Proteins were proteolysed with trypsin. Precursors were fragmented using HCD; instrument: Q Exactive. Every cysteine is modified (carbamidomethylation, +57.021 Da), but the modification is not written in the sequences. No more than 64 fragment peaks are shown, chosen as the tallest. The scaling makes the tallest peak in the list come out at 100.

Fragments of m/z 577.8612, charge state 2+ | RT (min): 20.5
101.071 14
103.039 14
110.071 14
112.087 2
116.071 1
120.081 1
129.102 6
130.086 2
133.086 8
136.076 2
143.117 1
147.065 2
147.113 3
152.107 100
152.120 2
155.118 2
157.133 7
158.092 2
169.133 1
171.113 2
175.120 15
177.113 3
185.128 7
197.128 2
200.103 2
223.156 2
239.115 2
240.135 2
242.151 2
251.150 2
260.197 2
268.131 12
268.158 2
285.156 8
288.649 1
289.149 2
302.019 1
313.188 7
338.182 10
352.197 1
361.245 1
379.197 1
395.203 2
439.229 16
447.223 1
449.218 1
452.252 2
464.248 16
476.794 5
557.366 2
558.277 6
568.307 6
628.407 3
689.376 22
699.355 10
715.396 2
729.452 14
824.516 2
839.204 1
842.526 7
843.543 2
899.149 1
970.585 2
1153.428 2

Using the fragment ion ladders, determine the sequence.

Precursor m/z 577.8612 at 2+ works out to 1153.708 Da neutral mass.

y ladder as read from the C-terminus, with water plus a proton (19.018) as the base:
y1 147.113: +128.095 = K
y2 260.197: +113.084 = L/I
y3 361.245: +101.048 = T
y? 557.366: +196.121 = a gap that could be P + V
y? 628.407: +71.041 = A
y? 729.452: +101.045 = T
y? 842.526: +113.074 = L/I
y? 970.585: +128.059 = Q
Final y -> MH+: 184.13 = a gap that could be A + L/I

Beginning at a proton (1.007), read the b ions from the N-terminus:
b2 185.128: +184.121 = a gap that could be A + L/I
b3 313.188: +128.060 = Q

That gives [gap 184.121]QLTA[gap 196.121]TLK; these steps do not settle the rest. L is written for L/I.

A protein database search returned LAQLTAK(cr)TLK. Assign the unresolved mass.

184.121: LA, 184.121 by calculation
196.121: K(cr), 196.121 by calculation
Its calculated mass is 1153.707 Da, and the precursor gives 1153.708.

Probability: 0.99
Identified fragments: imm. Q = 101.071 | y1-H2O = 129.102 | y1-NH3 = 130.086 | y1 = 147.113 | a2 = 157.133 | b2 = 185.128 | y2 = 260.197 | b3 = 313.188 | y3 = 361.245 | y8-H2O++ = 476.794 | y4 = 557.366 | y5 = 628.407 | y6 = 729.452 | y7-H2O = 824.516 | y7 = 842.526 | y8 = 970.585